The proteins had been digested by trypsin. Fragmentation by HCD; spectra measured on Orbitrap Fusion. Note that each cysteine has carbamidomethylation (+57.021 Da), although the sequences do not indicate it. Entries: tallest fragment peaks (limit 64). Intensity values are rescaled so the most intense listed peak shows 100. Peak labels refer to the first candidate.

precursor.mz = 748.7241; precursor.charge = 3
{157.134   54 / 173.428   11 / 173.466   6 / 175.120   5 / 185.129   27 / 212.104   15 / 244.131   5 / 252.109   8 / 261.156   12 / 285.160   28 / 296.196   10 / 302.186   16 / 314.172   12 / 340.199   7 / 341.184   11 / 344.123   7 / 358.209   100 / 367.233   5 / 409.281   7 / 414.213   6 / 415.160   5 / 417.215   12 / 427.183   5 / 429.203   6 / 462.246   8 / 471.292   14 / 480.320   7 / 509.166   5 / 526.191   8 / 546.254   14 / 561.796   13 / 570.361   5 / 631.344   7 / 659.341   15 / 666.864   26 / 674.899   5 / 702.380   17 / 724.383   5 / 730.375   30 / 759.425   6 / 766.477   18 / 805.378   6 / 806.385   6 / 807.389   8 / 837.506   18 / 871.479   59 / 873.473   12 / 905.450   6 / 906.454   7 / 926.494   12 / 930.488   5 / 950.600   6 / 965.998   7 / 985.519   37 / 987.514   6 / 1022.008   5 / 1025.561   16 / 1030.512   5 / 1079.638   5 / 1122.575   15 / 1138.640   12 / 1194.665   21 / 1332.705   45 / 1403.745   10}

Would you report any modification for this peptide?
No, none.

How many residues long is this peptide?
21 residues in total.

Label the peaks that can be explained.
{"175.12": "y1 +R", "871.48": "y8", "985.52": "y9 +N", "561.80": "y10 2+ +H", "1332.71": "y12 +PL", "666.86": "y12 2+", "1403.75": "y13 +A", "702.38": "y13 2+", "873.47": "y16 2+ +NDL", "930.49": "y17 2+ +N", "966.00": "y18 2+ +A", "1030.51": "y19 2+ +E", "185.13": "b2 +AI", "314.17": "b3 +E", "1122.58": "b11", "1022.01": "y19-NH3 2+", "157.13": "a2", "415.16": "internal ANND", "462.25": "internal PLHN"}

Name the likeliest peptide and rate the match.
1. AIEANNDLAPLHNPANLMGIR: 0.99

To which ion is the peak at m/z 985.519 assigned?
Peak at m/z 985.519, assigned y9: the last 9 residues (NPANLMGIR), charge 1+.

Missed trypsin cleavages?
Missed cleavages: none.

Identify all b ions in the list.
b2, b3 and b11.

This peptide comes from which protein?
Acetate kinase (ackA, Q8RED7), residues 113 to 133.